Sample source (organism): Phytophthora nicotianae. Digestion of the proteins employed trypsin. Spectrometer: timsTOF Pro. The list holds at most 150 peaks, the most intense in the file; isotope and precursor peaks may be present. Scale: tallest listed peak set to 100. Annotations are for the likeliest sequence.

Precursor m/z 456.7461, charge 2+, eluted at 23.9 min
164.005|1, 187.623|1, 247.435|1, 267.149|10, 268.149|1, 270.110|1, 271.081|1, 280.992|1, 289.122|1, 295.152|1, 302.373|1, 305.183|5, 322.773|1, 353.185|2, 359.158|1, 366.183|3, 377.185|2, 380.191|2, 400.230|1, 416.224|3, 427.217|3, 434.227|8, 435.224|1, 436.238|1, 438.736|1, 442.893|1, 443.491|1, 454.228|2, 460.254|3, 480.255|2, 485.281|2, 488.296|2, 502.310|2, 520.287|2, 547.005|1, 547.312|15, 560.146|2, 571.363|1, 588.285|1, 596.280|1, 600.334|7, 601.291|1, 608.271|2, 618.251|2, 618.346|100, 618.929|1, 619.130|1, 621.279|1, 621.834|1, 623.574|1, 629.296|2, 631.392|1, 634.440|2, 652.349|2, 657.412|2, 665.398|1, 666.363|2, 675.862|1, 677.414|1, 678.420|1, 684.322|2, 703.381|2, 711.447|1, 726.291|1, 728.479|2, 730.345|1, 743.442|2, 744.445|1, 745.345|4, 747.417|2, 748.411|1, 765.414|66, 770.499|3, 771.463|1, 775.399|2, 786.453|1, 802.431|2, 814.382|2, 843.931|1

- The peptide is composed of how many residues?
  8 residues in total.

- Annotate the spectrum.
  {"305.183": "y3 +GTK", "434.227": "y4 +E", "547.312": "y5 +L", "618.346": "y6 +A", "765.414": "y7 +F", "366.183": "b3 +FFA", "600.334": "y6-H2O", "267.149": "a2"}

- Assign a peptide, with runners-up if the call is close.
  FFALEGTK (firm, 99%)